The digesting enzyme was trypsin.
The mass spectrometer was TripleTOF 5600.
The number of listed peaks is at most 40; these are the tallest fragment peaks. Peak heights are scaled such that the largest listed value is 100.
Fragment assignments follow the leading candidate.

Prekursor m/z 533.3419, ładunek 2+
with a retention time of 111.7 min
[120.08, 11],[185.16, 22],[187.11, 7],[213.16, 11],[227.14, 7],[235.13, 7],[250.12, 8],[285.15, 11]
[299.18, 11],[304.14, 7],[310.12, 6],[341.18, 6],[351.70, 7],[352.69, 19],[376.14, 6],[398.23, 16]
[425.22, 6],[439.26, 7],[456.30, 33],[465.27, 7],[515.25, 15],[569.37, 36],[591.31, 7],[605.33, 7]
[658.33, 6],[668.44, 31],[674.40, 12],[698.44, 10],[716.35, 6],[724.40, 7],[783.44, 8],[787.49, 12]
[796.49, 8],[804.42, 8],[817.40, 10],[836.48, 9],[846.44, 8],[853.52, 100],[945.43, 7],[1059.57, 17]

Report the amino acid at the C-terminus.
Arginine (R)

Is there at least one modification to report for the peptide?
No, none.

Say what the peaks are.
185.16 = a2, 213.16 = b2, 285.15 = int(GQV), 398.23 = b4, 439.26 = y4-NH3, 456.30 = y4, 569.37 = y5, 668.44 = y6, 796.49 = y7, 836.48 = y8-NH3, 853.52 = y8

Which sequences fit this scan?
VIGQVLPLAR
Certainty: 99%